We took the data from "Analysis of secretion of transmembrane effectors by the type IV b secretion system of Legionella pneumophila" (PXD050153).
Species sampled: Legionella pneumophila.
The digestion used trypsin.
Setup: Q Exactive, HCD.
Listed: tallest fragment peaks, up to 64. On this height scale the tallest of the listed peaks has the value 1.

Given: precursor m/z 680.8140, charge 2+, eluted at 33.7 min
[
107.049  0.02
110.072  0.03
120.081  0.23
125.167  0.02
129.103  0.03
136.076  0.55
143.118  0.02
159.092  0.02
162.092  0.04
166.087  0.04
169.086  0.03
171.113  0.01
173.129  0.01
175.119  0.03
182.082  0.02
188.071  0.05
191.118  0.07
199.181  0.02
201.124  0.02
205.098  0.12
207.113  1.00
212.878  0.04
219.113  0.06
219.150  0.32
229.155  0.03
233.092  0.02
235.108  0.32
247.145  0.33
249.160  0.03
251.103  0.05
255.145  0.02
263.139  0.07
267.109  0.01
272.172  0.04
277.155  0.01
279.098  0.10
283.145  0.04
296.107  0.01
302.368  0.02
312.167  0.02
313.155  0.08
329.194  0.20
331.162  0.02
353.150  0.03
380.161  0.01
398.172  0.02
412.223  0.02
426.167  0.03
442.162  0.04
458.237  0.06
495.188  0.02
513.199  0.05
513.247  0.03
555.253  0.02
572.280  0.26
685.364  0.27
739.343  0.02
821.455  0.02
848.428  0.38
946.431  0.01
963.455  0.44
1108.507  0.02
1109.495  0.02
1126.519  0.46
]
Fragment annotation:
y1	175.119
y2	272.172
y3	329.194
y4	458.237
y5	572.280
y6	685.364
y7	848.428
y8	963.455
y9	1126.519
b2	235.108
b3	398.172
b4	513.199
y2-NH3	255.145
y3-NH3	312.167
y5-NH3	555.253
y8-NH3	946.431
y9-H2O	1108.507
y9-NH3	1109.495
b3-H2O	380.161
b4-H2O	495.188
a2	207.113
int(YL-CO)	249.160
int(YD-CO)	251.103
int(YL)	277.155
int(YD)	279.098
int(FYD)	426.167
int(YDY)	442.162
imm. F	120.081
imm. Y	136.076
Rank 1: SFYDYLNEGPR
Chance of being right: 0.99
Elemental formula: C62H85N15O20
Matched intensity: 73%
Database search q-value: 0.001
Observed mass: 1359.613 Da
Order taken from the database: S1-F2